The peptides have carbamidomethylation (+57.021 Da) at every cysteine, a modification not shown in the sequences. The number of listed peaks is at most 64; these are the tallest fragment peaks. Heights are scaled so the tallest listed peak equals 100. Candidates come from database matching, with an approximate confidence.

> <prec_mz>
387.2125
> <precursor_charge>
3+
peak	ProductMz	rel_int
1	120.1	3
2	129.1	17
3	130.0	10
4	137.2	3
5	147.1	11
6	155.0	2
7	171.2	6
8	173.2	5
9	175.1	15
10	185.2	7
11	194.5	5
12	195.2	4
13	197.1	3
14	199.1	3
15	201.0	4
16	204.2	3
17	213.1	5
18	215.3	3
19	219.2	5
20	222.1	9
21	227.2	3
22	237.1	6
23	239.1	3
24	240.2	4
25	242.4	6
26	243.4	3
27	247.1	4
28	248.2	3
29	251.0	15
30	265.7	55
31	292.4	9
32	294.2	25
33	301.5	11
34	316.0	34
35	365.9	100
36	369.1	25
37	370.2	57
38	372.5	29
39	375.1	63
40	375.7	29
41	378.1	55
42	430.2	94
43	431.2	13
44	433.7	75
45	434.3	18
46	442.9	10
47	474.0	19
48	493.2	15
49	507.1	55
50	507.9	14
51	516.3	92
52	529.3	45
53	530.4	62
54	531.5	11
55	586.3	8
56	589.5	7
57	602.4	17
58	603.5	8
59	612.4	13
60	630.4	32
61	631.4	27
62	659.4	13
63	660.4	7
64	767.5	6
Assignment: GRTDVTHVFK
Estimated probability: 0.99
Alternative assignments: none found
PTMs: none | Molecular formula: C51H82N16O15 | Theoretical neutral mass: 1158.6146 Da | Precursor mass error: +1.0 ppm | Matched intensity: 46% | Cleavages seen: 7 of 9 | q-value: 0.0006 | Protein's organism: Staphylococcus aureus
Fragment annotation: y6++ (365.9) | b4+ (430.2) | b8++ (433.7) | y4+ (530.4) | b9++ (507.1) | b5+ (529.3) | b6++ (316.0) | b6+ (630.4) | y2+ (294.2) | y8++ (474.0) | y1-H2O+ (129.1) | b4+ 13C (431.2) | y4+ 13C (531.5) | y1+ (147.1) | b7+ (767.5) | Imm-F (120.1)

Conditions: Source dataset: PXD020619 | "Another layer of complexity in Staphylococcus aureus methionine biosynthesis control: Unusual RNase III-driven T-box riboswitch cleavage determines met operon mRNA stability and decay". Organism: Staphylococcus aureus subsp. aureus str. Newman. Experimental condition: strain: Newman; material: cells; medium: chemically defined medium without methionine; treatment: methionine addition after methionine deprivation; dose: 10 mM methionine. The digestion used trypsin. Low-resolution MS/MS; allow 0.5 m/z on fragment masses.